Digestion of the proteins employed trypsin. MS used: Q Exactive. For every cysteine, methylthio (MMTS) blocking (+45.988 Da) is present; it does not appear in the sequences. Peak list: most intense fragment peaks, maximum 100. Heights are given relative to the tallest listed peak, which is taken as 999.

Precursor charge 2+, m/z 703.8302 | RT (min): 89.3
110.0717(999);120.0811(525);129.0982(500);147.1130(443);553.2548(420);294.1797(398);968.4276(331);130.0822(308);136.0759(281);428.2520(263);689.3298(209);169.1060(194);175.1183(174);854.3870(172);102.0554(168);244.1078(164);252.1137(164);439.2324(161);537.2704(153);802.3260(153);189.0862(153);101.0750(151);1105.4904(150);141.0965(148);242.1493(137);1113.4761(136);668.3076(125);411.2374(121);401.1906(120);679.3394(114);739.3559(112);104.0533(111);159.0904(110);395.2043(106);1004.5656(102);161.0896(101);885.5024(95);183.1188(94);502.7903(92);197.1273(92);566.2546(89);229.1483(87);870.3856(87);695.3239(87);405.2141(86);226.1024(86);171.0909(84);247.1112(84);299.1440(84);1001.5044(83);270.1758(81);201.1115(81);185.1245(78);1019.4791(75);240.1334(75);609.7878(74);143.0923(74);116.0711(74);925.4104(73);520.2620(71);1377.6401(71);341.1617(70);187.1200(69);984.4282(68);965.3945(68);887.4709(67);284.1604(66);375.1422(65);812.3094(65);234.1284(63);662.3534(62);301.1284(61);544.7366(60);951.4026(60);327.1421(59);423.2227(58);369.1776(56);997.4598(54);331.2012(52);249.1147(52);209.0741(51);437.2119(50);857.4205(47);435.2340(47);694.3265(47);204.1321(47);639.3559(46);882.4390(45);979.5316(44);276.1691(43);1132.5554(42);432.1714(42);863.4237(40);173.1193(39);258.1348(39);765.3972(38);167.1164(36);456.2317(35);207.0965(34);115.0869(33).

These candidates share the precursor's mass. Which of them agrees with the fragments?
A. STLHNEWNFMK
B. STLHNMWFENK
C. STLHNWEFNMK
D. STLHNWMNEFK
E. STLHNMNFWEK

D, that is, STLHNWMNEFK. Matched b and y ions: 8 for A, 10 for B, 10 for C, 16 for D and 9 for E.

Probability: 99%
Assignments: E immonium (102.0554) | M immonium (104.0533) | H immonium (110.0717) | F immonium (120.0811) | y1 (147.1130) | W immonium (159.0904) | a2 (161.0896) | b2 (189.0862) | y2-H2O (276.1691) | b3-H2O (284.1604) | y2 (294.1797) | NW internal (301.1284) | y3-H2O (405.2141) | a4 (411.2374) | y3 (423.2227) | NWM internal (432.1714) | b4 (439.2324) | y4 (537.2704) | y8-NH3²⁺ (544.7366) | y8²⁺ (553.2548) | y9²⁺ (609.7878) | y5 (668.3076) | precursor-NH3²⁺ (695.3239) | b6 (739.3559) | y6 (854.3870) | b7 (870.3856) | y7-NH3 (951.4026) | y7 (968.4276) | b8 (984.4282) | y8 (1105.4904) | b9 (1113.4761)
Likely co-fragmented peptide: LEGHELPNELPSHLLPPSK (3+, m/z 703.04): y4 (428.2520) | b4 (437.2119) | b5 (566.2546) | b6 (679.3394) | b9 (1019.4791) | b10 (1132.5554)